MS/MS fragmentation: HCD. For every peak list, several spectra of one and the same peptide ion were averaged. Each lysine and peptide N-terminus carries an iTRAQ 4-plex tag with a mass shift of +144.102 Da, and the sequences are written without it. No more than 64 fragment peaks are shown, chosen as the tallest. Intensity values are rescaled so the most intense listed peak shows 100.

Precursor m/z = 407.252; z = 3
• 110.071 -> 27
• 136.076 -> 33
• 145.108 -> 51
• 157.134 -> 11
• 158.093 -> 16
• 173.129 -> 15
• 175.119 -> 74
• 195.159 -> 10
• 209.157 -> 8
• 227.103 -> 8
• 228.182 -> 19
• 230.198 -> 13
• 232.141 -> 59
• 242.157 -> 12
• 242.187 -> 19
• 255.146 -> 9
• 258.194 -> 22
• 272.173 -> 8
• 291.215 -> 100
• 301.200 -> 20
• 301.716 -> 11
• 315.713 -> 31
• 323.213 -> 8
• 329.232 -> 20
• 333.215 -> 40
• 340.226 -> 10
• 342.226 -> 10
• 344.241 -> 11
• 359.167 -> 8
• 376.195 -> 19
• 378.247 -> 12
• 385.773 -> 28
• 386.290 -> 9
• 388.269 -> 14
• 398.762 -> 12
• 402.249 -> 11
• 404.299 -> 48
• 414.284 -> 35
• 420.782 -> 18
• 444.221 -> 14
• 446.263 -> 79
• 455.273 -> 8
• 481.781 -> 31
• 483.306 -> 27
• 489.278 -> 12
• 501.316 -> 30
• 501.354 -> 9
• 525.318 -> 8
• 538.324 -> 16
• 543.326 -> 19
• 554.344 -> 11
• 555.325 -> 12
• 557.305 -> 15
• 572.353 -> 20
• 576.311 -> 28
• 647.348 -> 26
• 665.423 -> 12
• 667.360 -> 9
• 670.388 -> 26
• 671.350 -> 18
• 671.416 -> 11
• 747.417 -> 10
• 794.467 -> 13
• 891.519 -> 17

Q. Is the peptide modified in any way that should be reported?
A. None to report.

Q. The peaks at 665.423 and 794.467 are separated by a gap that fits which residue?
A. The gap is 129.044, which matches glutamate (E), residue mass 129.043.

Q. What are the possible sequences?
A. LAPEFAKR - almost certain, 99%

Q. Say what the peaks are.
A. y1 (175.119), y4 (665.423), y4(2+) (333.215), y5 (794.467), y6 (891.519), y6(2+) (446.263), y7(2+) (481.781), b1 (258.194), b2 (329.232), b4 (555.325), y1-17 (158.093), a1 (230.198), whole tag (145.108)

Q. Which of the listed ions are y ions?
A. y1, y4, y5, y6 and y7.

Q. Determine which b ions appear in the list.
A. b1, b2 and b4.